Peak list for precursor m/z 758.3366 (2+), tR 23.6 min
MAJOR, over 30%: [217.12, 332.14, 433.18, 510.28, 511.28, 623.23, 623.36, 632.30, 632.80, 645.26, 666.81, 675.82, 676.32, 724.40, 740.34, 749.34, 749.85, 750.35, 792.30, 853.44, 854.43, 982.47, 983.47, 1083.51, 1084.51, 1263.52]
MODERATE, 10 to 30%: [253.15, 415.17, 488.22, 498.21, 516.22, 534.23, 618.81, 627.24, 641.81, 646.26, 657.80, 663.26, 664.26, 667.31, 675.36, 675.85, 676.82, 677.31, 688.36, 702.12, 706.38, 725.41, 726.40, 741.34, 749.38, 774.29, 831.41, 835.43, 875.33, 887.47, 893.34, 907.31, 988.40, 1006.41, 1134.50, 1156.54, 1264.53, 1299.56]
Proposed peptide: SEDTTEETLKESF
Probability: 99%
Modifications: none; Bonds covered: 11 of 12; Protein: Nucleolin (NCL, P19338); Residues: 580-592
Explained peaks: b2+ 217.12 | y2+ 253.15 | b3+ 332.14 | b4-H2O+ 415.17 | b4+ 433.18 | y4+ 510.28 | y4+ isotope 511.28 | b5-H2O+ 516.22 | b5+ 534.23 | y5+ 623.36 | b11++ 632.30 | b6-H2O+ 645.26 | b6-H2O+ isotope 646.26 | b6+ 663.26 | b12++ 675.82 | y6-H2O+ 706.38 | y6+ 724.40 | y6+ isotope 725.41 | prec-H2O++ 749.34 | b7-H2O+ 774.29 | b7+ 792.30 | y7-H2O+ 835.43 | y7+ 853.44 | b8-H2O+ 875.33 | b8+ 893.34 | y8+ 982.47 | y8+ isotope 983.47 | b9-H2O+ 988.40 | b9+ 1006.41 | y9+ 1083.51 | y9+ isotope 1084.51 | b10+ 1134.50 | b11+ 1263.52 | b11+ isotope 1264.53 | y11+ 1299.56

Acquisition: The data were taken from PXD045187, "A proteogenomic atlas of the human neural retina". The sample derives from Homo sapiens. The protease used was chymotrypsin. Acquisition instrument: timsTOF Pro 2. Low-resolution MS/MS; allow 0.5 m/z on fragment masses.